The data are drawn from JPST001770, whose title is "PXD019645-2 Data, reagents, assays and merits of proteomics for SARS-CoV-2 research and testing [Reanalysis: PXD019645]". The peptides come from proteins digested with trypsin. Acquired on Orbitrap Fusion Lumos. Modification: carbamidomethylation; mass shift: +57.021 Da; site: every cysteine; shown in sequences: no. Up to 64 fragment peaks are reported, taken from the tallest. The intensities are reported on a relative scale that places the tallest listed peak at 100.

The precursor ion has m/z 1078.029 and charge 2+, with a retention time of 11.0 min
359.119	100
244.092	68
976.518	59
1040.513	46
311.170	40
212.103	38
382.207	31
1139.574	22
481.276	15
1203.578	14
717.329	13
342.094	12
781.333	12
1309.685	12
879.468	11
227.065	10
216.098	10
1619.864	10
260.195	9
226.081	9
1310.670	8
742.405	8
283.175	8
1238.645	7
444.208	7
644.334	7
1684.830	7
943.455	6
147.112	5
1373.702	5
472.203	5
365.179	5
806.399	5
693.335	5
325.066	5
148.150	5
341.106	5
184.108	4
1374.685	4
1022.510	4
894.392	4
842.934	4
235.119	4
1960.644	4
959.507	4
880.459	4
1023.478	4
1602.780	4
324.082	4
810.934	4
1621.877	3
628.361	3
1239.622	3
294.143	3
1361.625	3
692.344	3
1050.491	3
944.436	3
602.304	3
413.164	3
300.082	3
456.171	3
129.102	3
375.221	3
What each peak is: y1 +K 147.112, y2 +L 260.195, y3 +D 375.221, y7 806.399, y8 +H 943.455, y9 +P 1040.513, y10 +Y 1203.578, b2 +NE 244.092, b3 +D 359.119, b4 +I 472.203, y1-H2O 129.102, y6-CH4SO 628.361, y7-CH4SO 742.405, y8-CH4SO 879.468, y9-CH4SO 976.518, y9-H2O 1022.510, y9-NH3 1023.478, y10-CH4SO 1139.574, y11-CH4SO 1238.645, y12-CH4SO 1309.685, b2-H2O 226.081, b2-NH3 227.065, b3-H2O 341.106, b3-NH3 342.094, a2 216.098, a4 444.208, int(PN-CO) 184.108, int(PN) 212.103, int(PH) 235.119, int(PNV) 311.170, int(PNVA) 382.207, int(PNVAV) 481.276, int(PNVAVY) 644.334
Possible peptides: {"NEDIPNVAVYPHNGM[Oxidation]IDLK": "firm, 99%"}
Modifications: oxidation on M15 | Formula: C94H147N25O31S | Monoisotopic mass: 2154.0416 Da | Intensity explained: 80% | Neutral mass: 2154.043 Da | Order not shown by the fragments: N1-E2, P5-V9, N13-I16